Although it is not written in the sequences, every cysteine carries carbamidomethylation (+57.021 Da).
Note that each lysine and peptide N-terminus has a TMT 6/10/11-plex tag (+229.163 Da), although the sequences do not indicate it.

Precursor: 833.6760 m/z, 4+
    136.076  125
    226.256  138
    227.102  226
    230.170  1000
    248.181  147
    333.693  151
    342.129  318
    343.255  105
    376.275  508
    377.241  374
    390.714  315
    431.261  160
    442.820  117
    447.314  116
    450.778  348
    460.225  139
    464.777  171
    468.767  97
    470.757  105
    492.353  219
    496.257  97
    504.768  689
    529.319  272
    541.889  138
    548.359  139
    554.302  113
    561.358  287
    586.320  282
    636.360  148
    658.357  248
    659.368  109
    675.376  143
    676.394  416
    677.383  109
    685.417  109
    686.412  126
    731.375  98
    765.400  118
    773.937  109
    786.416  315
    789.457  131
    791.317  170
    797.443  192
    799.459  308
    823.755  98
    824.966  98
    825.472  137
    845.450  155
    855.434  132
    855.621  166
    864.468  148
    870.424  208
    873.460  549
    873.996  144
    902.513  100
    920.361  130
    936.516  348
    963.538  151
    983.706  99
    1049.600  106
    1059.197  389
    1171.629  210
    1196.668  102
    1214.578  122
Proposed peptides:
1. IGEEQSPEDAEDGPPELLFIHGGHTAK | 0.99
Modified residues: only the fixed ones; Formula: C141[13C]8H229N35[15N]2O49; Error: -0.7 ppm; Explained intensity: 40%; Organism: Homo sapiens; Precursor neutral mass: 3330.675 Da; Residues whose order the peaks leave open: G2-E3, P7-D9, A10-P14, P15-L18
Peak identities: {"intact tag": 230.17, "int PED": 342.13, "b1+": 343.26, "y1+": 376.28, "y2+": 447.31, "y7++": 468.77, "b3+": 529.32, "y3+": 548.36, "b4+": 658.36, "y4+": 685.42, "b5+": 786.42, "y6+": 799.46, "y13++": 824.97, "y13++ 13C": 825.47, "a6+": 845.45, "b6-H2O+": 855.43, "b6+": 873.46, "y7+": 936.52, "y8+": 1049.60, "y9+": 1196.67, "b9+": 1214.58}

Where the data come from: Taxonomy: Homo sapiens. Sample details: strain: SaOS-2; material: osteosarcoma cells; tmt mix: MST4 overexpression and empty vector control, three replicates each. Enzymatic digestion was performed using trypsin. How were the spectra acquired? On Orbitrap Fusion, using HCD.